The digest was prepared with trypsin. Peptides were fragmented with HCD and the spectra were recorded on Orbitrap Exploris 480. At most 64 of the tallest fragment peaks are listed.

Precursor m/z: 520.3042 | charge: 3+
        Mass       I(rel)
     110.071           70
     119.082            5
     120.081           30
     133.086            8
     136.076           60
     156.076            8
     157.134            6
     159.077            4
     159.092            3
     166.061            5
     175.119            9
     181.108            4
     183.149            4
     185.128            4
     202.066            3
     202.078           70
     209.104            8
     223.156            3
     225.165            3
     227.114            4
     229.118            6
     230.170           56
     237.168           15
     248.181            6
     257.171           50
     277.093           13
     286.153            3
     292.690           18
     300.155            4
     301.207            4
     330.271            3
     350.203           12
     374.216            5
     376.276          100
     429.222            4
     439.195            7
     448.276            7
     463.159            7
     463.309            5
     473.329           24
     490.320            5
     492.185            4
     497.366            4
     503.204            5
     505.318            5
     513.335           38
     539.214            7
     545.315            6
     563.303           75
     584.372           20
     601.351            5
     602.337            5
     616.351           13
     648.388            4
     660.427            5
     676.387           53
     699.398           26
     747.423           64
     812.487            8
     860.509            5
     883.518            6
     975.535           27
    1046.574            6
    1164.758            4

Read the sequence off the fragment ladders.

The uncharged mass of the precursor at m/z 520.3042 (3+) is 1557.891 Da.

Reading from the C-terminal end, the y series starts at water plus a proton (19.018):
y1 376.276: +357.258 = K(+229.16)
y2 513.335: +137.059 = H
y3 584.372: +71.037 = A
y4 699.398: +115.026 = D
y5 812.487: +113.089 = L/I
y6 883.518: +71.031 = A
Intact peptide (MH+) less the final y ion: 675.38 = an unread stretch

b ions, from the N-terminus, starting at a proton (1.007):
b1 301.207: +300.200 = A with the terminal +229.16
b2 448.276: +147.069 = F
b3 563.303: +115.027 = D
b4 676.387: +113.084 = L/I
b5 747.423: +71.036 = A
b6 860.509: +113.086 = L/I
b7 975.535: +115.026 = D
b8 1046.574: +71.039 = A
Subtracting water and the last b ion from MH+: 494.31 = a gap consistent with H + K(+229.16)

With a calculated mass of 1557.892 Da, (+229.16)-AFDIALDAHK(+229.16) is the matched peptide. These steps cannot tell L from I.

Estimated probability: 99%
Peak identities: 376.28 [y1] | 513.34 [y2] | 257.17 [y2^2+] | 584.37 [y3] | 292.69 [y3^2+] | 699.40 [y4] | 350.20 [y4^2+] | 812.49 [y5] | 883.52 [y6] | 301.21 [b1] | 448.28 [b2] | 563.30 [b3] | 676.39 [b4] | 747.42 [b5] | 860.51 [b6] | 975.54 [b7] | 1046.57 [b8] | 648.39 [a4] | 157.13 [internal-IA-CO] | 181.11 [internal-AH-CO] | 185.13 [internal-IA] | 209.10 [internal-AH] | 229.12 [internal-DI] | 300.16 [internal-DIA] | 110.07 [immonium H] | 120.08 [immonium F] | 230.17 [intact tag]